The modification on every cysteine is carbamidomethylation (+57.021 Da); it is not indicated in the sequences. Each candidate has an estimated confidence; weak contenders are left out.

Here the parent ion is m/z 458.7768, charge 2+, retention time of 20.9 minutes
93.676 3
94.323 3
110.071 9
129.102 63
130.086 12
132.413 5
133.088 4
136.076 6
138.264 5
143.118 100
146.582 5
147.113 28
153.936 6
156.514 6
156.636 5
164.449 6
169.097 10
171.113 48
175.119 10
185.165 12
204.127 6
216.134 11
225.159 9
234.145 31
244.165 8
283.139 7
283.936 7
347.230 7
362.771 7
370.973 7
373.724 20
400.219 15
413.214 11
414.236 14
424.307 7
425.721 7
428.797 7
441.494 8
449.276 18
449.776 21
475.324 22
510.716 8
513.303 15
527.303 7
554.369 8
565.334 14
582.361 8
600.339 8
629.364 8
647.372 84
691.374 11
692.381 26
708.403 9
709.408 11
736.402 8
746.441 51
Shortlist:
1) GLVGDKISK: secure
Mods: none
Matched intensity: 61%
Source protein: YD repeat-containing protein (Fjoh_1170, A5FKR2)
Position in protein: 184-192
Organism: Flavobacterium johnsoniae
Matched peaks:
y1: 147.113
y2: 234.145
y3: 347.230
y4: 475.324
y6: 647.372
y7: 746.441
y7(2+): 373.724
b2: 171.113
y1-H2O: 129.102
y1-NH3: 130.086
y2-H2O: 216.134
y6-H2O: 629.364
a2: 143.118
parent-H2O(2+): 449.776
VGDK internal: 400.219
GDKI internal: 414.236

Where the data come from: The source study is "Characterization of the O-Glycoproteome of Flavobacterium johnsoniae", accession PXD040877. Material from Flavobacterium johnsoniae UW101 was analysed. enzyme=trypsin. The instrument used was Orbitrap Fusion Lumos.